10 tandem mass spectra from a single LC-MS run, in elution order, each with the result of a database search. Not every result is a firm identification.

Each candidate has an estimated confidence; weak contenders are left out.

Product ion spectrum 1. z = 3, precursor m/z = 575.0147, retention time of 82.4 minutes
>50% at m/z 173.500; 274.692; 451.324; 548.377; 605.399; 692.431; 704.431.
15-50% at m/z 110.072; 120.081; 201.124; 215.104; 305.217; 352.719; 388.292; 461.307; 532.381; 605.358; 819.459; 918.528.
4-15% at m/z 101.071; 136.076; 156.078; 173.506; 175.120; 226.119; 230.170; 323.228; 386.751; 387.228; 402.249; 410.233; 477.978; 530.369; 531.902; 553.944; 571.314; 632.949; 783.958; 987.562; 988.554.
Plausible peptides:
1. VK(tmtpro)GDVDISGPK(tmtpro) (99%)
Matched intensity: 57%; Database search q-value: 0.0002; Precursor neutral mass: 1722.022 Da
Explained peaks:
201.12  IS internal
215.10  DV internal
274.69  y2++
305.22  cleaved tag
352.72  b4++
451.32  y1
530.37  y2-H2O
532.38  b2
548.38  y2
605.36  K(tmtpro)GD internal
605.40  y3
692.43  y4
704.43  b4
918.53  b6

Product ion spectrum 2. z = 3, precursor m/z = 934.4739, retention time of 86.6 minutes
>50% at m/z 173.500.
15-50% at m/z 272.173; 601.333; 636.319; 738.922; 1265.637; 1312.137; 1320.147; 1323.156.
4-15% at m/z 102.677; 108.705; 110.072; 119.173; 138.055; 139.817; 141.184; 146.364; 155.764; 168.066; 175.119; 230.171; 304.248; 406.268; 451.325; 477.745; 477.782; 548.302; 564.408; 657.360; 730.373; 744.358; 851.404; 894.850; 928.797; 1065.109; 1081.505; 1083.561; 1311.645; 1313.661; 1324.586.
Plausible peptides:
1. (tmtpro)-TDDSQETQDSQK(tmtpro)VELSEPR isolated at M+1 (98%)
Matched intensity: 33%; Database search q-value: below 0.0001; Precursor neutral mass: 2800.400 Da (M+1 peak)
Explained peaks:
175.12  y1
272.17  y2
406.27  b1
601.33  y5
636.32  b3
730.37  y6
738.92  y10++
851.40  b5
1081.51  b7
1313.66  b18++
1324.59  b9

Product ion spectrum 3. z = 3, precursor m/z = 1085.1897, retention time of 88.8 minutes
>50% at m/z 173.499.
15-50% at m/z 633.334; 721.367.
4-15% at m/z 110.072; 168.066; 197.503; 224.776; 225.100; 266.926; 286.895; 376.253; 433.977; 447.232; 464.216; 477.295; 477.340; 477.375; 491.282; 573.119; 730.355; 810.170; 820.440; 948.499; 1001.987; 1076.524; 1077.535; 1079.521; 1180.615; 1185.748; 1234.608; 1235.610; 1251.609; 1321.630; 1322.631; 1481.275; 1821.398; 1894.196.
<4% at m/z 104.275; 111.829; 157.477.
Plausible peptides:
1. (tmtpro)-ADETVQTSDGSISAQHSSASLQDSVNASR isolated at M+1 (40%)
2. (tmtpro)-ADETVQTSDGSISAQHSSASLQ(deam)DSVNASR (35%)
3. (tmtpro)-ADETVQTSDGSISAQ(deam)HSSASLQDSVNASR (5%)
Precursor neutral mass: 3252.547 Da (M+1 peak)
Explained peaks (top candidate):
110.07  imm(H)
376.25  b1
447.23  y4
491.28  b2
633.33  y6
721.37  b4
730.36  y7-H2O
820.44  b5
948.50  b6
1234.61  y12
1235.61  y12 isotope
1251.61  b9
1321.63  y13
1322.63  y13 isotope

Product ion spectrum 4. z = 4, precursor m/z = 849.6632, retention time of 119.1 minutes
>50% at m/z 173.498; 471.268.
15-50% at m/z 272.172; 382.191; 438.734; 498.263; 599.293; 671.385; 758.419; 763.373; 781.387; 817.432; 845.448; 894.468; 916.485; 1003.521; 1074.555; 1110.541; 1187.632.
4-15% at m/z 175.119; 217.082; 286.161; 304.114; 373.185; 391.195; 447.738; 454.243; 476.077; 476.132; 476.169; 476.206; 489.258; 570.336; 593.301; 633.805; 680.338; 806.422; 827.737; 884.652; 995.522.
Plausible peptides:
1. (tmtpro)-AGC(cam)STITDSSSAASTSSSSSAIASASSTVPAGAR isolated at M+1 (90%)
Matched intensity: 53%; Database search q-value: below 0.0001; Precursor neutral mass: 3394.624 Da (M+1 peak)
Explained peaks:
175.12  y1
217.08  TD internal
304.11  TDS internal
454.24  y5-NH3
471.27  y5
570.34  y6
593.30  b3
671.39  y7
680.34  b4
758.42  y8
763.37  b5-H2O
781.39  b5
845.45  y9
894.47  b6
916.49  y10
995.52  b7
1003.52  y11
1074.56  y12
1110.54  b8
1187.63  y13

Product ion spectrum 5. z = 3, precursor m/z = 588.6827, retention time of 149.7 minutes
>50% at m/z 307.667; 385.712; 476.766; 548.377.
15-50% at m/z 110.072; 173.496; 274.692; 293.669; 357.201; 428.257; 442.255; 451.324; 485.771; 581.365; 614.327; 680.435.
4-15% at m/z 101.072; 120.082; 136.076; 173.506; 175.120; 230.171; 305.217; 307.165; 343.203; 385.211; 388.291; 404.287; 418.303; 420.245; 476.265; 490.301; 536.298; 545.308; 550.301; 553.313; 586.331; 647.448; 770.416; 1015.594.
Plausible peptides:
1. (tmtpro)-N(deam)GHVGISFVPK(tmtpro) (99%)
Matched intensity: 70%; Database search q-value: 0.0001; Precursor neutral mass: 1763.026 Da
Explained peaks:
110.07  imm(H)
120.08  imm(F)
274.69  y2++
305.22  cleaved tag
307.67  b3++
357.20  b4++
385.71  b5++
420.25  b1
442.26  b6++
451.32  y1
476.77  b7-H2O++
485.77  b7++
548.38  y2
550.30  b8-H2O++
586.33  a3
614.33  b3
647.45  y3
770.42  b5

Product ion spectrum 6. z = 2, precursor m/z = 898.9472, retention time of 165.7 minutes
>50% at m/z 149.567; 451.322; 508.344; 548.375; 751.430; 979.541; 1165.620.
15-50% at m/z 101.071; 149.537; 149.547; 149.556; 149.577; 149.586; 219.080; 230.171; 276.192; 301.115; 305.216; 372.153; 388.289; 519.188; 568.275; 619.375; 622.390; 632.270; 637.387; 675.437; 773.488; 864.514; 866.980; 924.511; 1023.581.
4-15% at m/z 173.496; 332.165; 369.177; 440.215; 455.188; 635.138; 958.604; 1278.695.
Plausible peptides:
1. DGQAM(ox)LWDLNEGK(tmtpro) (99%)
Matched intensity: 58%; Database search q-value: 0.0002; Precursor neutral mass: 1795.880 Da
Explained peaks:
101.07  imm(Q)
219.08  AM(ox) internal
301.12  b3
305.22  cleaved tag
332.17  AM(ox)L internal
372.15  b4
451.32  y1
455.19  b5-CH4SO
508.34  y2
519.19  b5
568.28  b6-CH4SO
619.38  y3-H2O
632.27  b6
637.39  y3
751.43  y4
864.51  y5
979.54  y6
1165.62  y7
1278.70  y8

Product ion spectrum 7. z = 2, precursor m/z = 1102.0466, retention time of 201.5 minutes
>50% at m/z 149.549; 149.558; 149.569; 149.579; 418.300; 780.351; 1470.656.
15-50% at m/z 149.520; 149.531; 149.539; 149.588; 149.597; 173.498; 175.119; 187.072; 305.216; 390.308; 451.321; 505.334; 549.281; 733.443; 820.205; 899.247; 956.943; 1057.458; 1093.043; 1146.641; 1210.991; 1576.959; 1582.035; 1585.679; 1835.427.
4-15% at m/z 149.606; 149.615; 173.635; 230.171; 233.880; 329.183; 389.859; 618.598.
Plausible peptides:
1. (tmtpro)-LSLDGQ(deam)NIYNAC(cam)C(cam)TLR (60%)
2. (tmtpro)-LSLDGQN(deam)IYNAC(cam)C(cam)TLR (30%)
The peaks do not settle the modification site.
Precursor neutral mass: 2202.079 Da
Explained peaks (top candidate):
175.12  y1
305.22  cleaved tag
390.31  a1
418.30  b1
505.33  b2
549.28  y4
733.44  b4
780.35  y6
1057.46  y8
1093.04  precursor-H2O++
1146.64  b8
1470.66  y12
1585.68  y13

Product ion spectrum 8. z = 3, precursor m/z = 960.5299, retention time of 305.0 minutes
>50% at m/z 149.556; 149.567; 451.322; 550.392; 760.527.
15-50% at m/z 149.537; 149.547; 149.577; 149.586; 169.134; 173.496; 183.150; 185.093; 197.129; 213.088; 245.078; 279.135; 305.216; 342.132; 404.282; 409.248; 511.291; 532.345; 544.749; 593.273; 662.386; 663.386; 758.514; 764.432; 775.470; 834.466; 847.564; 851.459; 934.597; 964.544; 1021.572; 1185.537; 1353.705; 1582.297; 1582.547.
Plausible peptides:
1. (tmtpro)-VQMTSLGSTGSPVFTFSSPIVK(tmtpro) isolated at M+1 (90%)
Matched intensity: 49%; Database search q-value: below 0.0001; Precursor neutral mass: 2878.568 Da (M+1 peak)
Explained peaks:
169.13  PV-CO internal
185.09  SP internal
197.13  PV internal
305.22  cleaved tag
404.28  b1
451.32  y1
532.35  b2
550.39  y2
663.39  b3
760.53  y4
764.43  b4
847.56  y5
851.46  b5
934.60  y6
964.54  b6
1021.57  b7
1353.71  b11

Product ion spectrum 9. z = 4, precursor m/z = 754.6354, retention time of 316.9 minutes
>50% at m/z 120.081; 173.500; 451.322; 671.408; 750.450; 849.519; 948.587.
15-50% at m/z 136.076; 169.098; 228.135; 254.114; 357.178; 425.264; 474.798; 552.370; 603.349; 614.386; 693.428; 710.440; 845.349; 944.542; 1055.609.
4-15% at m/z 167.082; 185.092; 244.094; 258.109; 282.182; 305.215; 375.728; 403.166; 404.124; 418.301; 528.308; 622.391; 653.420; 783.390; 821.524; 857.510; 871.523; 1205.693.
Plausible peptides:
1. NEC(cam)LEAGALFQDPSFPALPSSLGYK(tmtpro) (90%)
Matched intensity: 40%; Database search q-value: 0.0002; Precursor neutral mass: 3014.512 Da
Explained peaks:
120.08  imm(F)
136.08  imm(Y)
244.09  b2
258.11  EAG internal
282.18  PAL internal
305.22  cleaved tag
403.17  EC(cam)L internal
404.12  b3
451.32  y1
528.31  y7++
614.39  y2
671.41  y3
845.35  b8
871.52  y5
1055.61  y7

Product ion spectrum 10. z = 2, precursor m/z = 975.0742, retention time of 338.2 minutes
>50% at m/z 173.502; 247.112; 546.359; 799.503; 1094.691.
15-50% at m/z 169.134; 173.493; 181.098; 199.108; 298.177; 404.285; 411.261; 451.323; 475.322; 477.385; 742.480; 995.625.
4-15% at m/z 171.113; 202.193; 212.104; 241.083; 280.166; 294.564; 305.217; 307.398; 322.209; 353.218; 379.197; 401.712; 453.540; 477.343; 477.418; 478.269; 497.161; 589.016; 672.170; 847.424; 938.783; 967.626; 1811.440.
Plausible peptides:
1. (tmtpro)-VAAPVGPVVPTPTVLPM (99%)
Matched intensity: 59%; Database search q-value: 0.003; Precursor neutral mass: 1948.134 Da
Explained peaks:
171.11  PT-CO internal
181.10  PT-H2O internal
199.11  PT internal
247.11  y2
280.17  VPT-H2O internal
298.18  VPT internal
305.22  cleaved tag
353.22  VGPV internal
404.29  b1
411.26  PTVL internal
475.32  b2
546.36  b3
742.48  b5
799.50  b6
967.63  a8
995.63  b8
1094.69  b9

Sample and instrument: Organism of origin: Mus musculus. The proteins were cleaved with trypsin. Instrument used: Orbitrap Fusion. Fragmentation used: HCD.